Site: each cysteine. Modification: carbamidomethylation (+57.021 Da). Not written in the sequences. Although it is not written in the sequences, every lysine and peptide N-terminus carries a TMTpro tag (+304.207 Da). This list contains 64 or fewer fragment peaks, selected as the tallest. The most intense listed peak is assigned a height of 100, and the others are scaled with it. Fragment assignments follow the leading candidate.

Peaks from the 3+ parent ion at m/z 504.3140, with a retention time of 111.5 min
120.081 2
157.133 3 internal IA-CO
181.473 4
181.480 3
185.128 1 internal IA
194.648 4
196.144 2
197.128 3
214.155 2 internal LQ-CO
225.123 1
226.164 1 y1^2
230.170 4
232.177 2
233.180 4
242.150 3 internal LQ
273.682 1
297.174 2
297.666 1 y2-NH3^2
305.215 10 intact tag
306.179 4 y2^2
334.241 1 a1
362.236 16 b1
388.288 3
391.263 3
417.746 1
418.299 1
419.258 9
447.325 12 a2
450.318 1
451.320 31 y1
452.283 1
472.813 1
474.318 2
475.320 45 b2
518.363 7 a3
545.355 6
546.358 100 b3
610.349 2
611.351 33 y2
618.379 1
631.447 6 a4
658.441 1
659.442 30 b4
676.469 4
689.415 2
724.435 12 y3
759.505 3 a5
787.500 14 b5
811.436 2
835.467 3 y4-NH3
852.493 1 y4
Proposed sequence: GIALQLCK
Reliability: 99%
Modifications: only the fixed ones
Precursor mass error: +0.2 ppm
Matched intensity: 82%
Bond coverage: 7 of 7
Observed mass: 1509.920 Da
Stretches of unproven order: none

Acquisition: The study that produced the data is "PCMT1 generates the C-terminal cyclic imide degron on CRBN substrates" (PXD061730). Species in the dataset: Homo sapiens and Mus musculus. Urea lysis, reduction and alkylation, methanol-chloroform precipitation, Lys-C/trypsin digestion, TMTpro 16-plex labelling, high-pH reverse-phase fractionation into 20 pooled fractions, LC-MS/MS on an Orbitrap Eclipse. Sample details: run type: fraction series; material: hippocampus; tmt channels: wild type and Crbn knockout mice (4 each); fraction: 7. The digestion used trypsin. These are HCD spectra acquired on Orbitrap Eclipse.